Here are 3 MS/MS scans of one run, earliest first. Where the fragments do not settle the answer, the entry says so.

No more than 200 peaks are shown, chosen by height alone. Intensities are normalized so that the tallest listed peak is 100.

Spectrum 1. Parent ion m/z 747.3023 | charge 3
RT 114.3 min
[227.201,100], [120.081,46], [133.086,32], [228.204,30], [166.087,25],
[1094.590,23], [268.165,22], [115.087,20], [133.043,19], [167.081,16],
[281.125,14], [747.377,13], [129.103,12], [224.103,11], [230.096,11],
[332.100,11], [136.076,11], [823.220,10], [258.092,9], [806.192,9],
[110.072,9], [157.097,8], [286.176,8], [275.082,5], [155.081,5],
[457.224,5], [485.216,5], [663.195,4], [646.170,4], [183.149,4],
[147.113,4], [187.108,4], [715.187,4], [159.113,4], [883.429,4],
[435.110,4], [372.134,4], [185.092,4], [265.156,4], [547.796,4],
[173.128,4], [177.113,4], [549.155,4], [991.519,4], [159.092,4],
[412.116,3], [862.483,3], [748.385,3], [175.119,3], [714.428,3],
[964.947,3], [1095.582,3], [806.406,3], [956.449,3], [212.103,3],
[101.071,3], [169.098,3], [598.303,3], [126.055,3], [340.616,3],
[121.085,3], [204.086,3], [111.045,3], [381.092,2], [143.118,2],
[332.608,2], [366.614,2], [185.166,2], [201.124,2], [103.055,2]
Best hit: C(cam)NC(cam)NNC(cam)PC(cam)PGC(cam)GLLGGPSVF
Confidence: fairly high
Calculated monoisotopic mass: 2238.8737 Da
Precursor mass error: +5.1 ppm
Explained intensity: 24%
Neutral mass: 2238.885 Da
Stretches of unproven order: C1-N2, P7-S18
Explained peaks: imm F at 120.08; y1 at 166.09; a1 at 133.04; b6 at 823.22; b6-NH3 at 806.19; b2 at 275.08; PGC(cam)GL internal at 485.22; b5 at 663.20; b5-NH3 at 646.17; b3 at 435.11; NC(cam)P internal at 372.13; y2 at 265.16; b4 at 549.16; GGP internal at 212.10; PGC(cam)GLL internal at 598.30; imm F M+1 at 121.09

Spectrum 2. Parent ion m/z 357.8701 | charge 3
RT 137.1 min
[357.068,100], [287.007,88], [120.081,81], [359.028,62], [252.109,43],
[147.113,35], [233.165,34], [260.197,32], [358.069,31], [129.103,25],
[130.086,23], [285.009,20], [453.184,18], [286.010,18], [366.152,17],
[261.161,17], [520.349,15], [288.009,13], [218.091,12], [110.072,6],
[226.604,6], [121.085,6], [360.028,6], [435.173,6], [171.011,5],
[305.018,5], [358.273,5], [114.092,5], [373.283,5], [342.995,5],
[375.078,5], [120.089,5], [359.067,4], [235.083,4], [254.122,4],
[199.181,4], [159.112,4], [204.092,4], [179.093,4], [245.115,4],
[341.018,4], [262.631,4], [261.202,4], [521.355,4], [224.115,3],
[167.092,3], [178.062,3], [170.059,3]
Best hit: GH(cam)NSVFLLK
Confidence: low
Other candidates: (cam)-GHNSVFLLK [very low]
The fragments leave the site open.
Neutral mass: 1070.588 Da
Explained peaks (best match): imm F at 120.08; b2 at 252.11; y1 at 147.11; FL-CO internal at 233.17; y2 at 260.20; y1-H2O at 129.10; y1-NH3 at 130.09; b4 at 453.18; b3 at 366.15; FL internal at 261.16; y4 at 520.35; b4-H2O²⁺ at 218.09; imm H at 110.07; imm F M+1 at 121.09; b4-H2O at 435.17; y3 at 373.28; y2 M+1 at 261.20; y4 M+1 at 521.36; a2 at 224.12

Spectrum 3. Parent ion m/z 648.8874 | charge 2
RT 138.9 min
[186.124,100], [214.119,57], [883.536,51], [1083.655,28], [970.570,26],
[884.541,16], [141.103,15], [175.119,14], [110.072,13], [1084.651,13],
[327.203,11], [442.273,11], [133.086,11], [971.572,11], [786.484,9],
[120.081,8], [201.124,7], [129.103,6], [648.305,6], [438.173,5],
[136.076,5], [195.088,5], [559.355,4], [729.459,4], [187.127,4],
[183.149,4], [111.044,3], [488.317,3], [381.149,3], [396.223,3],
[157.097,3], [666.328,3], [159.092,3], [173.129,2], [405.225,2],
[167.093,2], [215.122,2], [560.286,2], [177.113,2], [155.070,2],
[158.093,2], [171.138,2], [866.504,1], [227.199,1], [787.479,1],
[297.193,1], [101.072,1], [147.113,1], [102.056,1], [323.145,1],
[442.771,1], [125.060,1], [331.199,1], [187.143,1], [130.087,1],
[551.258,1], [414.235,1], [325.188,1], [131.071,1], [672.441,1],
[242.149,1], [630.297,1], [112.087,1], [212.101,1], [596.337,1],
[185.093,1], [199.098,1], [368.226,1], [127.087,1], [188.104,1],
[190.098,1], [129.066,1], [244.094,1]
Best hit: (cam)-GVLSPGGLASLLR
Confidence: medium
Neutral mass: 1295.760 Da
Explained peaks: a2 at 186.12; b2 at 214.12; y9 at 883.54; y11 at 1083.66; y10 at 970.57; y9 M+1 at 884.54; y1 at 175.12; y11 M+1 at 1084.65; b3 at 327.20; y9²⁺ at 442.27; y10 M+1 at 971.57; y8 at 786.48; LS internal at 201.12; y5 at 559.36; y7 at 729.46; a2 M+1 at 187.13; y4 at 488.32; b4-H2O at 396.22; SP-CO internal at 157.10; LS-CO internal at 173.13; b2 M+1 at 215.12; y1-NH3 at 158.09; y9-NH3 at 866.50; y9²⁺ M+1 at 442.77; b4 at 414.24; PGGL internal at 325.19; y6 at 672.44; GLA internal at 242.15; imm R-NH3 at 112.09; PGG internal at 212.10; SP internal at 185.09

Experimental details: The sample was sourced from Canis lupus familiaris. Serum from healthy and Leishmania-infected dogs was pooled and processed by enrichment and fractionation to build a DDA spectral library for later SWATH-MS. The proteins underwent trypsin digestion. MS/MS acquired on Q Exactive.